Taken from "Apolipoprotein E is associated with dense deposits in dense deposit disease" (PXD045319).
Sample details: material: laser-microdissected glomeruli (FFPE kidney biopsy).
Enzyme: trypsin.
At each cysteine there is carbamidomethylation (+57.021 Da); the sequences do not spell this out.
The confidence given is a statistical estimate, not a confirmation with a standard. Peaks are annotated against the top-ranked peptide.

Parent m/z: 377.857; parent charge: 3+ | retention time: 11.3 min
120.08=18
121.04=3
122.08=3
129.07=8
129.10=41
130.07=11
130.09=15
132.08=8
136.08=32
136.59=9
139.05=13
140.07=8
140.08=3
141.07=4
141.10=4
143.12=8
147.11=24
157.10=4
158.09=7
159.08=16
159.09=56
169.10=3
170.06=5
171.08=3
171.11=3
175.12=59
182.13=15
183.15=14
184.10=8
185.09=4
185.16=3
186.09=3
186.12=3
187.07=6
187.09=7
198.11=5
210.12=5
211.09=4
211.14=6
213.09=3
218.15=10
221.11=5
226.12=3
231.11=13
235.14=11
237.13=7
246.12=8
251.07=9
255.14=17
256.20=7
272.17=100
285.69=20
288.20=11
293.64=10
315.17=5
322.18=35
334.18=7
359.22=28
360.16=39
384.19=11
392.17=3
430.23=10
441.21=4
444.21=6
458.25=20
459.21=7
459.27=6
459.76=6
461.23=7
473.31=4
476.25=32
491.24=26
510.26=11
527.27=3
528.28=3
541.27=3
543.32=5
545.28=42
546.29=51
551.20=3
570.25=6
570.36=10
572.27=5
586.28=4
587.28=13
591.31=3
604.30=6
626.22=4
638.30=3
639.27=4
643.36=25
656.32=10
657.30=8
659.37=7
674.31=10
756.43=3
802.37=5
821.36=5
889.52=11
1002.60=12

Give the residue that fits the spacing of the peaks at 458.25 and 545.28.
The spacing of 87.03 matches serine (S), whose residue mass is 87.03.

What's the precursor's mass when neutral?
Subtract 1.00728 from the m/z and multiply the result by 3: 1130.549 Da.

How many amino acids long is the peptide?
Length: 10 residues.

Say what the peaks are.
175.12 y1, 272.17 y2, 136.59 y2^2, 458.25 y3, 545.28 y4, 186.12 b2, 315.17 b3, 587.28 b6, 674.31 b7, 158.09 y1-NH3, 255.14 y2-NH3, 221.11 y3-NH3^2, 527.27 y4-H2O, 656.32 y5-NH3, 169.10 b2-NH3, 384.19 b4-H2O, 441.21 b5-H2O, 570.25 b6-NH3, 159.09 imm. W

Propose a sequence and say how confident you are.
KGESGQSWPR
Probability: 99%

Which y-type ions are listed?
y1, y2, y3 and y4.

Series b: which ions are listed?
b2, b3, b6 and b7.

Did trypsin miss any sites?
1 (after K1).